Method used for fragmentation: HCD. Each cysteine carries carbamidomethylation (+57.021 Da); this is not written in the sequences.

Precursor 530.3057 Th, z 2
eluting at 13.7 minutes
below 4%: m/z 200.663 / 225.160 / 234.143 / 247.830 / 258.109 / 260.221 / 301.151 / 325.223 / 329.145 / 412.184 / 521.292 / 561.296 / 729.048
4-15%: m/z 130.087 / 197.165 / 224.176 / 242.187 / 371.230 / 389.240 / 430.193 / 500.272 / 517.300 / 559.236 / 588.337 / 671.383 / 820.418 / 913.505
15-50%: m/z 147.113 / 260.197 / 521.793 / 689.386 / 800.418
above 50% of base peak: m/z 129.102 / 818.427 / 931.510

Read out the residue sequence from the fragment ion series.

The precursor appears at m/z 530.3057 with charge 2+; its neutral mass is 1058.597 Da.

y series, read from the C-terminus, starting from water plus a proton (19.018):
y1 147.113: +128.095 = K
y2 260.197: +113.084 = L/I
y3 389.240: +129.043 = E
y4 517.300: +128.060 = Q
y5 588.337: +71.037 = A
y6 689.386: +101.049 = T
y7 818.427: +129.041 = E
y8 931.510: +113.083 = L/I
Taking the last y ion from MH+ leaves 128.09 = K

We read the b series from the N-terminus, starting from a proton (1.007):
b2 242.187: +241.180 = maybe K + L/I; order not shown
b3 371.230: +129.043 = E
b? 800.418: +429.188 = a gap that this step does not resolve
b? 913.505: +113.087 = L/I
MH+ less water exceeds the last b ion by 128.09, corresponding to K

The peptide KIETAQELK is the match, with a theoretical mass of 1058.597 Da. The mass differences alone cannot distinguish L from I.

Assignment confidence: 99%
Ion assignments: 129.102: y1-18, 130.087: y1-17, 147.113: y1, 224.176: b2-18, 225.160: b2-17, 242.187: b2, 258.109: int QE, 260.197: y2, 301.151: int TAQ, 329.145: int AQE, 371.230: b3, 389.240: y3, 430.193: int ETAQ, 500.272: y4-17, 517.300: y4, 521.793: precursor-17^2+, 588.337: y5, 689.386: y6, 800.418: b7, 818.427: y7, 913.505: b8, 931.510: y8